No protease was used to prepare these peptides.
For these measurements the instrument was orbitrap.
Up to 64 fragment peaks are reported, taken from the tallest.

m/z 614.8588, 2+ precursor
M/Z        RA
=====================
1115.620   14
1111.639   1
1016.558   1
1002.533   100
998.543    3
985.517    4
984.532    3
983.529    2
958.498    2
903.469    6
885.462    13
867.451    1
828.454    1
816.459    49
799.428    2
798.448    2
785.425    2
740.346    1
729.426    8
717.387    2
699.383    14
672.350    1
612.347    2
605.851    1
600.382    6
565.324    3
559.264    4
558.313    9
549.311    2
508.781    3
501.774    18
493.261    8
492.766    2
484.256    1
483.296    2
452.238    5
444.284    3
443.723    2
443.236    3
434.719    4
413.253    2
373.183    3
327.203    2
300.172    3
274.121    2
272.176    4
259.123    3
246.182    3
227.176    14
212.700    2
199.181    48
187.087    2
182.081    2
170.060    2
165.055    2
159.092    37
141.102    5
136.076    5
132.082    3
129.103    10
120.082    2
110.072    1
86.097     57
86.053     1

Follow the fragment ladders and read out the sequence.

For the precursor at m/z 614.8588 in charge state 2+, the neutral mass is 1227.703 Da.

y fragments, read from the C-terminus, starting with one water and one proton (19.018):
y2 246.182: +227.164 = a gap consistent with K + V
y4 444.284: +198.102 = a gap consistent with P + T
y5 600.382: +156.098 = R
y6 729.426: +129.044 = E
y7 816.459: +87.033 = S
y8 1002.533: +186.074 = W
y9 1115.620: +113.087 = L/I
Gap from the last y ion to MH+: 113.09 = L/I

b series read N-terminus first; origin at a proton (1.007):
b2 227.176: +226.169 = possibly L/I + L/I
b3 413.253: +186.077 = W
b 785.425: +372.172 = possibly W + W
b 983.529: +198.104 = a gap consistent with P + T
b 1111.639: +128.110 = K
What is left from the last b ion to MH+ less water: 99.06 = V

Reading, N- to C-terminus: LLWSER<gap 198.104>KV (unresolved stretches are given as masses). Read L as L or I.

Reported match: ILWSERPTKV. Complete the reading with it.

- PT: calculated 198.100, observed 198.104
Its calculated mass is 1227.698 Da, and the precursor gives 1227.703.

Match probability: 99%
Assigned peaks:
y2	246.182
y4	444.284
y5	600.382
y6	729.426
y7	816.459
y8	1002.533
y8^2+	501.774
y9	1115.620
y9^2+	558.313
b2	227.176
b3	413.253
b6	785.425
b8	983.529
b9	1111.639
y7-H2O	798.448
y7-NH3	799.428
y8-H2O	984.532
y8-NH3	985.517
y8-H2O^2+	492.766
y8-NH3^2+	493.261
y9-H2O^2+	549.311
a2	199.181
prec-H2O^2+	605.851
int. LW-CO	272.176
int. WS	274.121
int. LW	300.172
int. PTK	327.203
int. SER	373.183
int. WSER	559.264
L/I immonium	86.097
W immonium	159.092